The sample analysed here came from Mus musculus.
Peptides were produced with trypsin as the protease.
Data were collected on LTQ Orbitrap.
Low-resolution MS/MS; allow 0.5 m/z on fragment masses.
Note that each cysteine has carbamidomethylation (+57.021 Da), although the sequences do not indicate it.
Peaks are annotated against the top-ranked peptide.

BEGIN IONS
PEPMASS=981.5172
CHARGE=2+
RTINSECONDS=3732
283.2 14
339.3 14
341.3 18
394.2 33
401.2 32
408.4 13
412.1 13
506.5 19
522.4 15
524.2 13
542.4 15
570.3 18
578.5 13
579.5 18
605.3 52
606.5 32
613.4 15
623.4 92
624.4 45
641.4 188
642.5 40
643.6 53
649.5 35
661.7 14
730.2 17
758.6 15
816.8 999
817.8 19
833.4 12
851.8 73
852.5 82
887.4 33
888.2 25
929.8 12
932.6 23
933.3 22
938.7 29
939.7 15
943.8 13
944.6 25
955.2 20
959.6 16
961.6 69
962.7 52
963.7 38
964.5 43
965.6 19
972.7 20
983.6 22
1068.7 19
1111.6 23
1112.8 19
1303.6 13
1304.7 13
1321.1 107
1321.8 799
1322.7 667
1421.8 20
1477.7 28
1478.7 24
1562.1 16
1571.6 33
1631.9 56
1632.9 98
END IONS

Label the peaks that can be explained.
- 401.2: y3
- 623.4: b8-H2O
- 624.4: b8-H2O iso1
- 641.4: b8
- 642.5: b8 iso1
- 643.6: y5
- 816.8: y15++
- 887.4: y17++
- 961.6: b11-H2O
- 962.7: b11-H2O iso1
- 972.7: parent-H2O++
- 983.6: y8
- 1111.6: y9
- 1112.8: y9 iso1
- 1321.8: y11
- 1322.7: y11 iso1
- 1477.7: y13
- 1478.7: y13 iso1
- 1631.9: y15

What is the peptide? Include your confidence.
TSAAPGGVPLQPQDLEFTK[Label:13C(6)] (high)

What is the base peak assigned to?
For m/z 816.8, the assignment is y15++: the last 15 residues (PGGVPLQPQDLEFTK), charge 2+.

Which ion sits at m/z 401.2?
The m/z 401.2 peak is y3, meaning the last 3 residues (FTK), charge 1+.

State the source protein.
Cytochrome b-c1 complex subunit 2, mitochondrial (Uqcrc2, Q9DB77), residues 24 to 42.